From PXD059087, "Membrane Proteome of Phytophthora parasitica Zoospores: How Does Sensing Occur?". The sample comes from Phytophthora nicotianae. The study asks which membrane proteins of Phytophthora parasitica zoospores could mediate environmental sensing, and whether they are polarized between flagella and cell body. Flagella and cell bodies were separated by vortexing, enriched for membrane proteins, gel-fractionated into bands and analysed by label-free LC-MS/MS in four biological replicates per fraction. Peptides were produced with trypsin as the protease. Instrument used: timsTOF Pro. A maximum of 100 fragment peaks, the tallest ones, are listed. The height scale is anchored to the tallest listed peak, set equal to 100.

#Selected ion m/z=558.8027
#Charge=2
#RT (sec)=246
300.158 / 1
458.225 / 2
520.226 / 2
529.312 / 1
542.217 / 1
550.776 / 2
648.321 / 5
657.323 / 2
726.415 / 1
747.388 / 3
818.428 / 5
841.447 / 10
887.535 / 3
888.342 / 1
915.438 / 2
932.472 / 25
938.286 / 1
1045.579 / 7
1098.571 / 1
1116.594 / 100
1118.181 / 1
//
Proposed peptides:
1. ALNAVKEDEK: firm, 99%
Precursor mass error: +7.7 ppm; Bonds covered: 7 of 9; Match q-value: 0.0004; Precursor neutral mass: 1115.591 Da; Stretches of unproven order: A1-L2, E9-K10
Marked peaks: 1116.594 is p | 932.472 is y8 | 841.447 is b8 | 818.428 is y7 | 648.321 is y5 | 747.388 is y6 | 520.226 is y4 | 458.225 is y8-NH3(2+) | 915.438 is y8-NH3 | 726.415 is b7